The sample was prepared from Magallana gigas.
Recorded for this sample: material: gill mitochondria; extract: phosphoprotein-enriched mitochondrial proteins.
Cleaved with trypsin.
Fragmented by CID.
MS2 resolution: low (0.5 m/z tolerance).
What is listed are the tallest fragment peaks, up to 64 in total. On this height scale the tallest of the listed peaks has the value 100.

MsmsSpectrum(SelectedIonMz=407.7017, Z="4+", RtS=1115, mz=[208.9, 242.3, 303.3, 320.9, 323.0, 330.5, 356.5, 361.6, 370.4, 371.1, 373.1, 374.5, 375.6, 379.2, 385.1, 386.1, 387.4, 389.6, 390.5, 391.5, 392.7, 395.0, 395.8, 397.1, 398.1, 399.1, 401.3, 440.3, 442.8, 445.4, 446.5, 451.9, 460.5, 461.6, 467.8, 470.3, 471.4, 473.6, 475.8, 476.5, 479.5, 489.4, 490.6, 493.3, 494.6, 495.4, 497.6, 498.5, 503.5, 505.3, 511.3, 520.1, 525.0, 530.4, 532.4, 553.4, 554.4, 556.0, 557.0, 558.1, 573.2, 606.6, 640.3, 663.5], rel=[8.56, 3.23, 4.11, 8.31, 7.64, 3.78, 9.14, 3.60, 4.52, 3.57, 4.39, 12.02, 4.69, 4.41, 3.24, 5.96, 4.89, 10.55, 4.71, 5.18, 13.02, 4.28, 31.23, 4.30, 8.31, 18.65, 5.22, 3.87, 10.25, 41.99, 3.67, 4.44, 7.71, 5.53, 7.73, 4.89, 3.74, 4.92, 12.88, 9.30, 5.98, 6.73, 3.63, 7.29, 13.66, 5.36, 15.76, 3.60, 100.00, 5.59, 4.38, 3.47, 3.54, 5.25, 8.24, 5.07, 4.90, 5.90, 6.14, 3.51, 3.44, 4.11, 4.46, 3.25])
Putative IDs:
#1 C(+71.04)QHEAVAASEDIKR, 70%
Neutral mass: 1626.778 Da
Fragment ions: 445.4: y8++; 494.6: y9++; 475.8: b9-H2O++; 374.5: y6++; 442.8: y12+++; 208.9: y3++; 320.9: b5++; 640.3: b5; 440.3: b3